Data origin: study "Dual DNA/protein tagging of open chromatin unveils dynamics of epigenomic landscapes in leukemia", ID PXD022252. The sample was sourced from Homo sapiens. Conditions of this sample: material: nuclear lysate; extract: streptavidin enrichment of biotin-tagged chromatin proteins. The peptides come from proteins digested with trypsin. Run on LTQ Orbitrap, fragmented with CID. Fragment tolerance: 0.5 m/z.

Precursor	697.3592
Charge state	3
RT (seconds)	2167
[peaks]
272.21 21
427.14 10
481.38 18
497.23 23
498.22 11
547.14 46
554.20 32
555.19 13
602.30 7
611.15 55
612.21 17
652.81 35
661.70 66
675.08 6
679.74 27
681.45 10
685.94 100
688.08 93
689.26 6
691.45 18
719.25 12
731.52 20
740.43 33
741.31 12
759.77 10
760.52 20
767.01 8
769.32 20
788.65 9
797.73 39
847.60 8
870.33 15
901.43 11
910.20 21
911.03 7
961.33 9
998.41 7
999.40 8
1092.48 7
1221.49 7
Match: [TMT6plex]-TQFLQNMQTASGGPQPR
Confidence: 99%
Modified residues: a TMT 6/10/11-plex tag on the N-terminus
Elemental formula: C86[13C]4H145N26[15N]O28S
Mass error: -1.0 ppm
Explained intensity: 73%
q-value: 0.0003
Protein: Tubulin epsilon and delta complex protein 2 (TEDC2, Q7L2K0)
Location: 241-257
Neutral mass: 2089.056 Da
Order not shown by the fragments: T1-L4, Q5-N6, A10-S11, P14-Q15, P16-R17
Marked peaks: 272.21 = y2+; 427.14 = y9-NH3++ or y9-H2O++; 481.38 = b6++; 497.23 = y4+; 554.20 = y5+; 555.19 = y5+ M+1; 611.15 = y6+; 612.21 = y6+ M+1; 661.70 = b9++; 685.94 = y13++; 688.08 = b10-H2O++; 691.45 = precursor-H2O+++; 719.25 = b4+; 731.52 = b11-H2O++; 740.43 = b11++; 759.77 = b12-H2O++; 769.32 = y8+; 797.73 = b13++; 870.33 = y9+; 910.20 = b15++; 961.33 = b6+; 998.41 = y10+; 1092.48 = b7+